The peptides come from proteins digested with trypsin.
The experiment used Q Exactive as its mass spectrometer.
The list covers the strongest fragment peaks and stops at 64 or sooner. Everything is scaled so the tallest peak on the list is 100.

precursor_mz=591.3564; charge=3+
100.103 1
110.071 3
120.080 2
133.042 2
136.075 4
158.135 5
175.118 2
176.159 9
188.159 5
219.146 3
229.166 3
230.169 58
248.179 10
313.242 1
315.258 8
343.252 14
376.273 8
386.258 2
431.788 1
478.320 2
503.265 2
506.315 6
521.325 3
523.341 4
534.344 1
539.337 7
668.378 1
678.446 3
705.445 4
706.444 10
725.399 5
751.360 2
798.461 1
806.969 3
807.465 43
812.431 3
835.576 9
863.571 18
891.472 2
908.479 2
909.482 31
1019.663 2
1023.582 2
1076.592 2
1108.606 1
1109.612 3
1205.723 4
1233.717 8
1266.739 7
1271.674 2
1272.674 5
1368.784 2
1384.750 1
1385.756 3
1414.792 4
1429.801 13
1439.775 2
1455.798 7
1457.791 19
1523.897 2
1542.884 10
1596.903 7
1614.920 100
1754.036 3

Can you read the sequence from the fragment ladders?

From precursor m/z 591.3564 and charge 3+, the neutral mass comes to 1771.047 Da.

Here is the y series, read from the C-terminus and starting from water plus a proton (19.018):
y1 376.273: +357.255 = K(+229.16)
y2 539.337: +163.064 = Y
y3 668.378: +129.041 = E
y4 725.399: +57.021 = G
y5 812.431: +87.032 = S
y6 909.482: +97.051 = P
y7 1266.739: +357.257 = K(+229.16)
y8 1429.801: +163.062 = Y
Mass difference, last y ion to MH+: 342.25 = L/I with the terminal +229.16

b ladder (N-terminus first), start = proton (1.007):
b1 343.252: +342.245 = L/I with the terminal +229.16
b2 506.315: +163.063 = Y
b3 863.571: +357.256 = K(+229.16)
b 1233.717: +370.146 = a gap of unknown composition
From: last b ion; to: whole peptide (MH+ - H2O); difference: 520.33 = a gap that could be K(+229.16) + Y

The peptide in the match is [TMT6plex]-LYK[TMT6plex]PSGEYK[TMT6plex], at 1771.049 Da by calculation. The ladders do not distinguish L from I.

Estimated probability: 99%
Fragment assignments: whole tag at 230.169, y6 at 909.482, b3 at 863.571, b1 at 343.252, y8 at 1429.801, a3 at 835.576, y1 at 376.273, b7 at 1233.717, a1 at 315.258, y7 at 1266.739, y2 at 539.337, b2 at 506.315, y4 at 725.399, imm. Y at 136.075, a7 at 1205.723, y5 at 812.431, y2-H2O at 521.325, y6-H2O at 891.472, a2 at 478.320, y3 at 668.378